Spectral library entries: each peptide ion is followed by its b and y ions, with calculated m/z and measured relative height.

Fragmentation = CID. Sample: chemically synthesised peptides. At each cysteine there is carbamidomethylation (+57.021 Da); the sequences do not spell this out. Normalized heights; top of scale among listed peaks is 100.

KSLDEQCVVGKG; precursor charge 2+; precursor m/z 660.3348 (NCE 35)
- 204.134		5 <y2>
- 216.134		2 <b2>
- 261.156		33 <y3>
- 310.165		1 <y6^2>
- 329.218		2 <b3>
- 351.177		1 <b6^2>
- 360.224		20 <y4>
- 374.195		1 <y7^2>
- 431.192		2 <b7^2>
- 444.245		27 <b4>
- 459.293		7 <y5>
- 480.726		3 <b8^2>
- 496.229		1 <y9^2>
- 530.261		1 <b9^2>
- 552.771		1 <y10^2>
- 558.771		1 <b10^2>
- 573.288		8 <b5>
- 596.287		1 <y11^2>
- 619.323		11 <y6>
- 622.819		6 <b11^2>
- 701.346		7 <b6>
- 747.382		11 <y7>
- 861.377		8 <b7>
- 876.424		38 <y8>
- 960.445		44 <b8>
- 991.451		15 <y9>
- 1059.514		100 <b9>
- 1104.535		14 <y10>
- 1116.535		33 <b10>
- 1191.567		40 <y11>

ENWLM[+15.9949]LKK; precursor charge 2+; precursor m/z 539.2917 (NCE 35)
- 244.093		18 <b2>
- 268.167		1 <y4^2>
- 275.208		17 <y2>
- 388.292		27 <y3>
- 417.749		35 <y6^2>
- 430.172		21 <b3>
- 466.239		9 <b7^2>
- 474.770		100 <y7^2>
- 535.327		4 <y4>
- 543.256		1 <b4>
- 648.411		78 <y5>
- 690.292		9 <b5>
- 803.376		18 <b6>
- 834.491		76 <y6>
- 931.471		34 <b7>
- 948.534		2 <y7>

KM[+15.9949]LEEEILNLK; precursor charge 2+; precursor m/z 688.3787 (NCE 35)
- 260.197		13 <y2>
- 276.138		7 <b2>
- 300.708		1 <y5^2>
- 324.157		1 <b5^2>
- 365.229		2 <y6^2>
- 374.240		23 <y3>
- 388.678		1 <b6^2>
- 389.222		4 <b3>
- 429.750		1 <y7^2>
- 445.220		2 <b7^2>
- 487.324		35 <y4>
- 494.271		1 <y8^2>
- 501.762		7 <b8^2>
- 518.264		10 <b4>
- 558.784		5 <b9^2>
- 600.408		28 <y5>
- 615.326		18 <b10^2>
- 624.331		30 <y10^2>
- 729.451		27 <y6>
- 776.349		19 <b6>
- 858.493		52 <y7>
- 889.434		32 <b7>
- 987.536		45 <y8>
- 1002.518		35 <b8>
- 1100.620		90 <y9>
- 1116.561		30 <b9>
- 1229.645		35 <b10>
- 1247.655		100 <y10>

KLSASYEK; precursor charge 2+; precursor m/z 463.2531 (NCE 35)
- 147.113		8 <y1>
- 242.186		8 <b2>
- 244.147		1 <b5^2>
- 263.629		2 <y4^2>
- 276.155		4 <y2>
- 299.148		1 <y5^2>
- 325.679		2 <b6^2>
- 329.218		2 <b3>
- 342.664		1 <y6^2>
- 390.200		7 <b7^2>
- 399.206		5 <y7^2>
- 400.255		4 <b4>
- 439.219		6 <y3>
- 487.287		1 <b5>
- 526.251		6 <y4>
- 597.288		6 <y5>
- 650.351		5 <b6>
- 684.320		93 <y6>
- 779.393		29 <b7>
- 797.404		100 <y7>

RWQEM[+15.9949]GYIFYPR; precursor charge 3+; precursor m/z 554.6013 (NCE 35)
- 175.119		1 <y1>
- 236.127		1 <b3^2>
- 272.172		9 <y2>
- 291.655		8 <y4^2>
- 343.188		1 <b2>
- 348.197		15 <y5^2>
- 374.166		4 <b5^2>
- 402.677		4 <b6^2>
- 429.729		2 <y6^2>
- 435.235		31 <y3>
- 458.240		3 <y7^2>
- 471.246		17 <b3>
- 484.208		53 <b7^2>
- 531.758		5 <y8^2>
- 540.750		100 <b8^2>
- 582.303		93 <y4>
- 596.279		2 <y9^2>
- 600.289		4 <b4>
- 614.284		44 <b9^2>
- 660.308		1 <y10^2>
- 695.388		54 <y5>
- 695.816		54 <b10^2>
- 744.342		4 <b11^2>
- 747.324		3 <b5>
- 804.346		11 <b6>
- 858.451		1 <y6>
- 915.472		3 <y7>
- 967.409		27 <b7>
- 1062.508		1 <y8>
- 1080.493		7 <b8>
- 1227.562		1 <b9>
- 1319.609		1 <y10>

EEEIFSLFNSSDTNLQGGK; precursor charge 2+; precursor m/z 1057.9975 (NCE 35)
- 388.135		4 <b3>
- 389.214		10 <y4>
- 460.228		1 <y9^2>
- 501.219		6 <b4>
- 502.298		10 <y5>
- 560.765		1 <y11^2>
- 616.341		13 <y6>
- 634.299		7 <y12^2>
- 648.288		10 <b5>
- 717.389		30 <y7>
- 734.357		1 <y14^2>
- 735.320		9 <b6>
- 832.416		21 <y8>
- 848.404		24 <b7>
- 864.434		12 <y16^2>
- 919.448		34 <y9>
- 928.955		8 <y17^2>
- 993.476		1 <y18^2>
- 995.472		31 <b8>
- 1006.480		48 <y10>
- 1109.515		11 <b9>
- 1120.523		86 <y11>
- 1196.547		14 <b10>
- 1267.591		100 <y12>
- 1283.579		4 <b11>
- 1380.675		28 <y13>
- 1398.606		8 <b12>
- 1467.707		55 <y14>
- 1499.654		6 <b13>
- 1613.697		5 <b14>
- 1614.776		34 <y15>
- 1726.781		10 <b15>
- 1727.860		12 <y16>
- 1854.839		16 <b16>
- 1856.902		1 <y17>
- 1911.861		2 <b17>
- 1968.882		3 <b18>

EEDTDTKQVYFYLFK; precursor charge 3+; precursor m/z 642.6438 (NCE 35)
- 204.136		1 <y3^2>
- 259.092		2 <b2>
- 285.668		1 <y4^2>
- 294.181		6 <y2>
- 359.202		4 <y5^2>
- 374.119		1 <b3>
- 407.265		5 <y3>
- 440.734		36 <y6^2>
- 474.201		2 <b8^2>
- 475.167		1 <b4>
- 490.268		10 <y7^2>
- 523.735		5 <b9^2>
- 554.297		13 <y8^2>
- 570.329		17 <y4>
- 590.194		3 <b5>
- 605.267		2 <b10^2>
- 618.345		6 <y9^2>
- 668.869		20 <y10^2>
- 678.801		1 <b11^2>
- 691.242		1 <b6>
- 717.397		59 <y5>
- 726.382		21 <y11^2>
- 760.333		1 <b12^2>
- 776.906		11 <y12^2>
- 816.875		2 <b13^2>
- 819.337		3 <b7>
- 834.419		24 <y13^2>
- 880.460		100 <y6>
- 890.409		1 <b14^2>
- 947.395		1 <b8>
- 979.529		14 <y7>
- 1046.464		1 <b9>
- 1107.587		1 <y8>
- 1209.527		1 <b10>

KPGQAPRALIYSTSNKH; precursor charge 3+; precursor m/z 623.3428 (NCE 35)
- 226.155		2 <b2>
- 243.127		1 <y4^2>
- 283.176		1 <b3>
- 284.172		1 <y2>
- 337.167		1 <y6^2>
- 368.217		1 <b7^2>
- 398.215		1 <y3>
- 403.735		1 <b8^2>
- 411.235		1 <b4>
- 418.698		1 <y7^2>
- 460.277		1 <b9^2>
- 475.241		1 <y8^2>
- 482.272		1 <b5>
- 485.247		1 <y4>
- 516.819		1 <b10^2>
- 531.783		1 <y9^2>
- 579.325		1 <b6>
- 586.294		1 <y5>
- 598.351		1 <b11^2>
- 641.867		1 <b12^2>
- 645.352		1 <y11^2>
- 673.326		1 <y6>
- 692.391		2 <b13^2>
- 693.878		1 <y12^2>
- 729.397		1 <y13^2>
- 735.907		3 <b14^2>
- 792.928		12 <b15^2>
- 793.426		12 <y14^2>
- 821.937		6 <y15^2>
- 836.390		1 <y7>
- 856.976		100 <b16^2>
- 870.463		17 <y16^2>
- 919.547		1 <b9>
- 949.474		1 <y8>
- 1032.631		1 <b10>
- 1062.558		1 <y9>
- 1133.595		1 <y10>
- 1195.695		1 <b11>
- 1282.727		1 <b12>
- 1383.774		1 <b13>
- 1386.749		1 <y12>
- 1457.786		1 <y13>
- 1470.806		1 <b14>
- 1584.849		1 <b15>
- 1585.844		1 <y14>

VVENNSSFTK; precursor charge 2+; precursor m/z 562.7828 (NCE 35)
- 199.144		20 <b2>
- 248.160		5 <y2>
- 285.150		1 <y5^2>
- 328.187		5 <b3>
- 342.172		1 <y6^2>
- 395.229		6 <y3>
- 399.193		1 <y7^2>
- 442.230		2 <b4>
- 463.714		12 <y8^2>
- 482.261		9 <y4>
- 513.249		13 <y9^2>
- 556.273		1 <b5>
- 569.293		8 <y5>
- 643.305		2 <b6>
- 683.336		8 <y6>
- 730.337		1 <b7>
- 797.379		26 <y7>
- 877.405		2 <b8>
- 926.421		100 <y8>
- 978.453		3 <b9>
- 1025.490		5 <y9>

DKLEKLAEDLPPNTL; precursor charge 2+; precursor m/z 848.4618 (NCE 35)
- 244.129		1 <b2>
- 347.193		1 <y3>
- 357.213		1 <b3>
- 444.245		6 <y4>
- 464.261		1 <b8^2>
- 486.256		3 <b4>
- 521.774		1 <b9^2>
- 541.298		97 <y5>
- 578.316		1 <b10^2>
- 614.351		3 <b5>
- 626.843		1 <b11^2>
- 654.382		16 <y6>
- 670.359		2 <y12^2>
- 675.369		1 <b12^2>
- 727.435		7 <b6>
- 732.391		7 <b13^2>
- 769.409		16 <y7>
- 782.914		18 <b14^2>
- 790.948		12 <y14^2>
- 798.472		12 <b7>
- 898.452		5 <y8>
- 927.515		9 <b8>
- 969.489		3 <y9>
- 1042.542		24 <b9>
- 1082.573		3 <y10>
- 1155.626		100 <b10>
- 1210.668		3 <y11>
- 1252.678		8 <b11>
- 1339.710		2 <y12>
- 1349.731		1 <b12>
- 1452.794		3 <y13>
- 1463.774		1 <b13>
- 1564.822		1 <b14>

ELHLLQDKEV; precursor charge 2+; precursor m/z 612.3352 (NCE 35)
- 243.134		1 <b2>
- 247.129		3 <y2>
- 303.684		1 <b5^2>
- 366.200		1 <y6^2>
- 375.224		7 <y3>
- 380.193		14 <b3>
- 422.742		1 <y7^2>
- 425.227		1 <b7^2>
- 489.274		7 <b8^2>
- 490.251		13 <y4>
- 491.272		44 <y8^2>
- 493.277		12 <b4>
- 547.814		15 <y9^2>
- 553.796		100 <b9^2>
- 606.361		4 <b5>
- 618.309		4 <y5>
- 731.393		20 <y6>
- 734.420		9 <b6>
- 844.477		15 <y7>
- 849.446		10 <b7>
- 977.541		14 <b8>
- 981.536		3 <y8>
- 1106.584		2 <b9>